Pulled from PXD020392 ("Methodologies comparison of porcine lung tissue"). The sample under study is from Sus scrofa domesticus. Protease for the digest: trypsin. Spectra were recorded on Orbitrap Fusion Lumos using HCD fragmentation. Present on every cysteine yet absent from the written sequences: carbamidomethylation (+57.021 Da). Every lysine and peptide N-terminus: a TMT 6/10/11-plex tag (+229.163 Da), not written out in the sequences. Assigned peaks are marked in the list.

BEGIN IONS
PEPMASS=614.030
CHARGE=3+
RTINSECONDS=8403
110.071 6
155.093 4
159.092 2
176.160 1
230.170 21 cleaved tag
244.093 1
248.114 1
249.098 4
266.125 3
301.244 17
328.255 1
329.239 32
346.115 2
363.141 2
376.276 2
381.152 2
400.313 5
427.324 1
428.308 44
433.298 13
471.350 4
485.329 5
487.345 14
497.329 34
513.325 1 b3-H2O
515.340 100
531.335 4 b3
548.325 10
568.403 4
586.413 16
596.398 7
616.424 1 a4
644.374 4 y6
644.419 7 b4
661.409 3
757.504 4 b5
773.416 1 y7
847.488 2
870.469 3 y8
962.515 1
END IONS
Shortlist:
1. LSTLLVNPEGPTLTR 90%
Modified residues: only the fixed ones; Chemical formula: C79[13C]4H143N20[15N]O25; Monoisotopic mass: 1839.0669 Da; Measured neutral mass: 1839.068 Da; Order taken from the database: L1-T3, V6-N7, G10-R15